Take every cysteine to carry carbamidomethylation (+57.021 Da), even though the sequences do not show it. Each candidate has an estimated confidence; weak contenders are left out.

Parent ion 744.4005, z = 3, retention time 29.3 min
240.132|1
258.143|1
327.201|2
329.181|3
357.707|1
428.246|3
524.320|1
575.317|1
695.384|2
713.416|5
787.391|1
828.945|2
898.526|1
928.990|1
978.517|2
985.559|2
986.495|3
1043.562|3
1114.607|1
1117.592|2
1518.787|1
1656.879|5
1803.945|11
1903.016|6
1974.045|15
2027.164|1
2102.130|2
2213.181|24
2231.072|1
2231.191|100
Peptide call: EKAVFTEQALESGKPAAVVEK (prob. 99%)
Calculated mass: 2230.1845 Da | Mass error: -2.2 ppm | Matched intensity: 83% | Bond coverage: 11 of 20 | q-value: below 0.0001 | Species: Caulobacter vibrioides | Order not shown by the fragments: T6-L10, G13-K14, P15-V18, E20-K21
Ions assigned:
713.416: y7
898.526: y9
985.559: y10
1114.607: y11
1656.879: y16
828.945: y16 2+
1803.945: y17
1903.016: y18
1974.045: y19
2102.130: y20
258.143: b2
329.181: b3
428.246: b4
575.317: b5
1117.592: b10
1518.787: b14
928.990: b18 2+
978.517: b19 2+
240.132: b2-H2O
787.391: b7-H2O
986.495: b9-H2O
2231.191: prec

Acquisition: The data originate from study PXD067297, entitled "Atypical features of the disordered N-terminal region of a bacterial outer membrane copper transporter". Derived from Caulobacter vibrioides NA1000. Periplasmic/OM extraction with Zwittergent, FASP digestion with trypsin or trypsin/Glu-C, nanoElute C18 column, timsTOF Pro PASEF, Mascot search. The sample: strain: NA1000; medium: PYE. Peptides were produced with trypsin as the protease. MS/MS acquired on timsTOF Pro.